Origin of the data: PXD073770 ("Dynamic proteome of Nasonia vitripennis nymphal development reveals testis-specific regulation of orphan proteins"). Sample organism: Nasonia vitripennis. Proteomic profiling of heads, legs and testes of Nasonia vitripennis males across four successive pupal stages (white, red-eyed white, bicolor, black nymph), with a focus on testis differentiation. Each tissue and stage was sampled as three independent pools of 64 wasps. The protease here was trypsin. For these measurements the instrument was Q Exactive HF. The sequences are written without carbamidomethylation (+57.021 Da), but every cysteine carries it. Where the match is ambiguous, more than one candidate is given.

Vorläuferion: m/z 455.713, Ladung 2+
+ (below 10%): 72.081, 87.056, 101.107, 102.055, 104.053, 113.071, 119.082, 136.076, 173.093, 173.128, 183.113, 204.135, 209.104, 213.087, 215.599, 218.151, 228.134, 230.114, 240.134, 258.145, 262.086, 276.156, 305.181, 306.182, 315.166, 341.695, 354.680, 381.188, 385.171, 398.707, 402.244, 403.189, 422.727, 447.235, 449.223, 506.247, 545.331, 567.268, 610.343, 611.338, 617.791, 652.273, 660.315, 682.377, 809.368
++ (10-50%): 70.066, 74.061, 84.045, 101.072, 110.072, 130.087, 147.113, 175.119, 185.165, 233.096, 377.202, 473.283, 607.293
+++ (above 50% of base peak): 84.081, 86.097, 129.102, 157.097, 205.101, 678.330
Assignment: TMATETEK [0.99]
Chemical formula: C36H63N9O16S
Explained intensity: 55%
Bonds covered: 7 of 7
Measured neutral mass: 909.411 Da
Residues the ladder does not order: none
Marked peaks:
147.11 y1+
276.16 y2+
377.20 y3+
506.25 y4+
607.29 y5+
678.33 y6+
809.37 y7+
233.10 b2+
129.10 y1-H2O+
130.09 y1-NH3+
258.15 y2-H2O+
660.32 y6-H2O+
74.06 a1+
205.10 a2+
84.05 E-H2O immonium
84.08 K-NH3 immonium
101.11 K immonium
102.06 E immonium
104.05 M immonium